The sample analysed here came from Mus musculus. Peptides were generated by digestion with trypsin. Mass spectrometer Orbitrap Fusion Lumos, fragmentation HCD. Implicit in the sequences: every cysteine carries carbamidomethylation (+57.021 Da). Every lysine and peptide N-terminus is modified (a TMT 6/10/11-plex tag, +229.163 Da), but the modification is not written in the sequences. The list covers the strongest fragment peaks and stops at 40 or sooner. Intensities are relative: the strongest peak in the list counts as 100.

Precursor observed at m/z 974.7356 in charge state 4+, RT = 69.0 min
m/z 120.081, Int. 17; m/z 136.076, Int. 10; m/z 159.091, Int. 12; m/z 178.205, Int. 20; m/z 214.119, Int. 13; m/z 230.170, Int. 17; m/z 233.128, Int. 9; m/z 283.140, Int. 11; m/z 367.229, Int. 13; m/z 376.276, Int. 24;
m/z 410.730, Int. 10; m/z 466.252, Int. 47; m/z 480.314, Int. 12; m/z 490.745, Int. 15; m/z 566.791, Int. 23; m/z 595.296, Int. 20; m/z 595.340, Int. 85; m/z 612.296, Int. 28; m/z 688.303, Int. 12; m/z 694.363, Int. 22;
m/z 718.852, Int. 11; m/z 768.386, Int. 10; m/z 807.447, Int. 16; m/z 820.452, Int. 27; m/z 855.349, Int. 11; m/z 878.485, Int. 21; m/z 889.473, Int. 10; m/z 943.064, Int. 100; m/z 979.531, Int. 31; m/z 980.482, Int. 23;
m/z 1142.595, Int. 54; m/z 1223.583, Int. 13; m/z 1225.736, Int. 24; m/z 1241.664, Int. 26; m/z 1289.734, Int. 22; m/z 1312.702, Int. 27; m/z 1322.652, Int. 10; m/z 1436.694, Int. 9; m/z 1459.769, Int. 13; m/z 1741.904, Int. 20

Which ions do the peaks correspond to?
595.340 is b_3 | 1142.595 is y_10 | 466.252 is y_4 | 979.531 is y_9 | 612.296 is b_8^2 | 820.452 is b_5 | 1312.702 is y_12 | 1241.664 is y_11 | 980.482 is b_6 | 694.363 is y_6 | 878.485 is y_8 | 1741.904 is y_16 | 595.296 is y_5 | 230.170 is cleaved tag | 120.081 is Imm-F | 807.447 is y_7 | 490.745 is b_6^2 | 214.119 is int VN | 1459.769 is y_13 | 1223.583 is b_8 | 367.229 is b_1 | 159.091 is Imm-W | 480.314 is b_2 | 718.852 is b_10^2 | 283.140 is int PAN | 410.730 is b_5^2 | 136.076 is Imm-Y | 768.386 is b_11^2 | 1322.652 is b_9 | 1436.694 is b_10

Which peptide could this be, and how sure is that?
HLDPQCWGVNVQPYSGSPANFAVYTALVEPHGR - secure, 99%